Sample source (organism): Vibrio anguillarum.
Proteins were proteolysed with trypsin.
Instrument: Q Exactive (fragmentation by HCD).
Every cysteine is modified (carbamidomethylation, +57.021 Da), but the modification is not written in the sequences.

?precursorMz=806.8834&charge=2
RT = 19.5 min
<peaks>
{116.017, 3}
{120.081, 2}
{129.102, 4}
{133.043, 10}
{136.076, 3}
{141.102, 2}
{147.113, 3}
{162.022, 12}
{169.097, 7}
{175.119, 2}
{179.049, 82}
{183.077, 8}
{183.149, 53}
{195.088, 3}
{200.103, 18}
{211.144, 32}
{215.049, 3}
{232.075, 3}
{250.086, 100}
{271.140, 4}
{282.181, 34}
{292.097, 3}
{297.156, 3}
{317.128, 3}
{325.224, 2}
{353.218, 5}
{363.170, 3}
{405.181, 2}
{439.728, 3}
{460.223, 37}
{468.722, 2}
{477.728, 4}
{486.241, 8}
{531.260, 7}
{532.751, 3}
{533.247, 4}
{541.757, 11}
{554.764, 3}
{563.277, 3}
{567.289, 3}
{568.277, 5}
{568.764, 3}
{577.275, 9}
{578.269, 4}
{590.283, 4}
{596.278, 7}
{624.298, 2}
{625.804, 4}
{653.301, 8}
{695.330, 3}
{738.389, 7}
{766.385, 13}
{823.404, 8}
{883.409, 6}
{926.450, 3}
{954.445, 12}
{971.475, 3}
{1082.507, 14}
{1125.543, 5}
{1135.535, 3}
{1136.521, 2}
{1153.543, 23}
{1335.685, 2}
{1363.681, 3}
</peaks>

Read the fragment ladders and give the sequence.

A precursor at m/z 806.8834 with charge 2+ means a neutral mass of 1611.752 Da.

Start at 19.018 (water plus a proton) and follow the y series from the C-terminus:
y1 179.049: +160.031 = C(+57.02)
y2 250.086: +71.037 = A
y3 363.170: +113.084 = L/I
y4 460.223: +97.053 = P
y5 531.260: +71.037 = A
Taking the last y ion from MH+ leaves 1081.50 = a gap (residues unknown)

b ladder from the N-terminus, baseline proton = 1.007:
b2 200.103: +199.096 = maybe A + Q; order not shown
b3 271.140: +71.037 = A
b? 596.278: +325.138 = a gap (residues unknown)
b? 653.301: +57.023 = G
b? 766.385: +113.084 = L/I
b? 823.404: +57.019 = G
b? 954.445: +131.041 = M
b? 1082.507: +128.062 = Q
b? 1153.543: +71.036 = A
b? 1363.681: +210.138 = maybe L/I + P; order not shown
MH+ - H2O - last b ion: 231.07 = maybe A + C(+57.02); order not shown

Result: [gap 199.096]A[gap 325.138]GLGMQAPLAC, incomplete where a mass is shown. L is written for L/I.

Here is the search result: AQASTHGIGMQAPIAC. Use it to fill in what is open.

- AQ: calculated 199.096, observed 199.096
- STH: calculated 325.139, observed 325.138
Whole peptide: calculated 1611.750 Da, measured 1611.752.

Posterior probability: 98%
Peak annotations: y2 = 250.086; y1 = 179.049; internal PI-CO = 183.149; y4 = 460.223; internal API = 282.181; internal PI = 211.144; b12 = 1153.543; b2 = 200.103; b11 = 1082.507; b8 = 766.385; b10 = 954.445; b11 2+ = 541.757; imm C(cam) = 133.043; b12 2+ = 577.275; b2-NH3 = 183.077; b9 = 823.404; b7 = 653.301; y5 = 531.260; internal AP = 169.097; a8 = 738.389; b6 = 596.278; internal APIA = 353.218; a12 = 1125.543; b3 = 271.140; b11-NH3 2+ = 533.247; b6-H2O = 578.269; b10 2+ = 477.728; b13 2+ = 625.804; internal GMQ = 317.128; b12-NH3 2+ = 568.764; y3 = 363.170; b11-H2O 2+ = 532.751; a10 = 926.450; internal QAP = 297.156; b14 = 1363.681; b12-H2O = 1135.535; y2-H2O = 232.075; internal HG = 195.088; b10-H2O 2+ = 468.722; b12-NH3 = 1136.521; a14 = 1335.685; internal AP-CO = 141.102